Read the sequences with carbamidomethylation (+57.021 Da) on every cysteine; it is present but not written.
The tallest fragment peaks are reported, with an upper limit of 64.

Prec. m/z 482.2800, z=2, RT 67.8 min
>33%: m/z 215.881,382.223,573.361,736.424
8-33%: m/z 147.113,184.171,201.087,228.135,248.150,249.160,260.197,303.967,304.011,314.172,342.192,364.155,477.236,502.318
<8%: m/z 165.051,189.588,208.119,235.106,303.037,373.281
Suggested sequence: GGLYAELIK
Confidence in the match: 99%
Molecular formula: C45H74N10O13; Calculated monoisotopic mass: 962.5437 Da; Mass error: +1.8 ppm; Share of listed intensity explained: 37%; Backbone bonds with an ion: 6 of 8; Protein: Mitochondrial potassium channel ATP-binding subunit (abcb8, Q56A55); Position in protein: 698-706; Taxon: Danio rerio; Observed mass: 962.545 Da
Peak labels: 147.113 y1; 228.135 b3; 260.197 y2; 314.172 int AEL; 373.281 y3; 477.236 int LYAE; 502.318 y4; 573.361 y5; 736.424 y6

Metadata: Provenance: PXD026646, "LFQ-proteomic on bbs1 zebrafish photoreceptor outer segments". In terms of species, the sample is from Danio rerio. The sample: material: photoreceptor outer segments (retina); genotype: bbs1 knockout; time: adult, 5 months; extract: sucrose gradient enriched outer segments. Proteolytic enzyme: trypsin. Instrument: Q Exactive HF (fragmentation by HCD).